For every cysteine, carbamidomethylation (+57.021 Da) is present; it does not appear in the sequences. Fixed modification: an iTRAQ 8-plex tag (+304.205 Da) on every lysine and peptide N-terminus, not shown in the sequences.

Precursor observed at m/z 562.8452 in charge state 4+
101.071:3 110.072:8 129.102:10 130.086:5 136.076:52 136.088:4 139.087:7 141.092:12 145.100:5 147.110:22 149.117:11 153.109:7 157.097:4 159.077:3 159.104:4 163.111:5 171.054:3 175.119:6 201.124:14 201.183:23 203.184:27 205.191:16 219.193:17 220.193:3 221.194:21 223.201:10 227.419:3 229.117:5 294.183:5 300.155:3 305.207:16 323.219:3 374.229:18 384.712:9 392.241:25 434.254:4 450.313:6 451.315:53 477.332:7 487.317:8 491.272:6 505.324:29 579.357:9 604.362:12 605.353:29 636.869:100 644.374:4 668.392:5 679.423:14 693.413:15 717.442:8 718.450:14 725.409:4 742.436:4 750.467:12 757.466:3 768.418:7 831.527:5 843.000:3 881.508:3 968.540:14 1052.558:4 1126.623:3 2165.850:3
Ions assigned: 451.315 -> y(1); 679.423 -> y(3); 750.467 -> y(4); 392.241 -> b(1); 505.324 -> b(2); 668.392 -> b(3); 725.409 -> b(4); 579.357 -> b(5)++; 636.869 -> b(6)++; 693.413 -> b(7)++; 487.317 -> b(2)-H2O; 477.332 -> a(2); 201.124 -> int. DL-CO; 229.117 -> int. DL; 300.155 -> int. IAD; 605.353 -> int. GKD; 768.418 -> int. YGKD; 136.076 -> Imm-Y
Suggested sequence: SLYGKDLIADLK
Confidence: almost certain, 99%
Chemical formula: C82[13C]21H174N23[15N]3O28 | Calculated mass: 2247.3606 Da | Mass error: -4.0 ppm | Share of listed intensity explained: 50% | Cleavages seen: 10 of 11 | Neutral mass: 2247.352 Da | Order not fixed by the main ion series: D10-L11

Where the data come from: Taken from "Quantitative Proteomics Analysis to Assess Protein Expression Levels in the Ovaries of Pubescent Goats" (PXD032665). The sample was prepared from Capra hircus. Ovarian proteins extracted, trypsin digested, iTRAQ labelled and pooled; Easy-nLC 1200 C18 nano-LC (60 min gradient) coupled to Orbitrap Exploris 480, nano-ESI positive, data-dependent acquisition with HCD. Conditions of this sample: strain: Anhui white goat; material: ovary; itraq mix: prepubertal and pubertal ovaries. Digestion was done with trypsin.